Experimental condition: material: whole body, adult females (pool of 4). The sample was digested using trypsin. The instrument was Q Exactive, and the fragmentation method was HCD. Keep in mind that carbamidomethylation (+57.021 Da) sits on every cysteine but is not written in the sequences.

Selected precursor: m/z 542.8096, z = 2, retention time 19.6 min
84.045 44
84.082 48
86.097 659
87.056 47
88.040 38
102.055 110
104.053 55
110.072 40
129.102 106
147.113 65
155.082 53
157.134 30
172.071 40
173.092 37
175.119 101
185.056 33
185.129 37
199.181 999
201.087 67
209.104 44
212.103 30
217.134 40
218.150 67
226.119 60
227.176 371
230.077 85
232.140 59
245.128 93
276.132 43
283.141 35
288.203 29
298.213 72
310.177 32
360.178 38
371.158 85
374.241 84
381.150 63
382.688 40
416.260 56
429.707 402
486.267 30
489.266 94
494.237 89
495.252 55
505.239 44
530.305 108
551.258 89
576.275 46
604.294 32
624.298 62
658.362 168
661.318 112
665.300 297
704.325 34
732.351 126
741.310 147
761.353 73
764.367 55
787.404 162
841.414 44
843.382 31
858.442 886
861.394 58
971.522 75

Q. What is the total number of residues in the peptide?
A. A total of 10 residues.

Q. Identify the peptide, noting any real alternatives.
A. IIAEQNGAIR, probability 99%

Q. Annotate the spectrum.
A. 175.12 -> y1; 288.20 -> y2; 416.26 -> y4; 530.31 -> y5; 658.36 -> y6; 787.40 -> y7; 858.44 -> y8; 971.52 -> y9; 486.27 -> y9(2+); 227.18 -> b2; 298.21 -> b3; 841.41 -> y8-NH3; 199.18 -> a2; 157.13 -> int(IA-CO); 172.07 -> int(NG); 173.09 -> int(AE-CO); 185.13 -> int(IA); 201.09 -> int(AE); 84.05 -> imm E-H2O; 86.10 -> imm L/I; 87.06 -> imm N; 102.06 -> imm E